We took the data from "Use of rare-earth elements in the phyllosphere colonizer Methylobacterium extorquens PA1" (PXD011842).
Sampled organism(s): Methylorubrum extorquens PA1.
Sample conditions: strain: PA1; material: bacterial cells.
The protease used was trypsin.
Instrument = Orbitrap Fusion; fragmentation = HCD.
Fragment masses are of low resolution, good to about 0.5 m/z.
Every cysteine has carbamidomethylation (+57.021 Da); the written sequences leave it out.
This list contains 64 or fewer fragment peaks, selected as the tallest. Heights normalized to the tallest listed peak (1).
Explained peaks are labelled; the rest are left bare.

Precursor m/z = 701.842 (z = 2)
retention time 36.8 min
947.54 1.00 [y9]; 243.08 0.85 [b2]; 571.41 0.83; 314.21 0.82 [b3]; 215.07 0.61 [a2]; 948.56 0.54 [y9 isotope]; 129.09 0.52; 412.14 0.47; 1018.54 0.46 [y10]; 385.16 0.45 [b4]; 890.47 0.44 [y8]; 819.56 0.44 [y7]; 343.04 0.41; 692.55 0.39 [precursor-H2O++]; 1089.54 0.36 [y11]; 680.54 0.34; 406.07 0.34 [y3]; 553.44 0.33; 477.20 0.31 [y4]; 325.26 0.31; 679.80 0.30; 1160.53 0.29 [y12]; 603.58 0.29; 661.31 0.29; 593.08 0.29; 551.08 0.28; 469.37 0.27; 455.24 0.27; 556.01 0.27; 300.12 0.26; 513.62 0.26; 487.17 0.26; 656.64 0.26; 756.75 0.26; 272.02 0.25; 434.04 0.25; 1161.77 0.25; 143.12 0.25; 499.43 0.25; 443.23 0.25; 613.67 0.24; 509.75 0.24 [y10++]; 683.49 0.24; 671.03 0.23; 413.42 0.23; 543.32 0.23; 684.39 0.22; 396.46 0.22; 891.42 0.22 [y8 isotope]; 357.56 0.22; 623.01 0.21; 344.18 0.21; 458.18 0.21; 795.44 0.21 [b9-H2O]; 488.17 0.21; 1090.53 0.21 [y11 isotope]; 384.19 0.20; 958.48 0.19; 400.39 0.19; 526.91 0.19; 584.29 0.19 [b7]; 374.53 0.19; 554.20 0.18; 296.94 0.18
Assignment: IEAAAGANDLAACR
ID confidence: 99%
Calculated monoisotopic mass: 1401.6671 Da | Bond coverage: 8 of 13 | Observed mass: 1401.669 Da | Residues the ladder does not order: I1-E2, N8-L10, A12-R14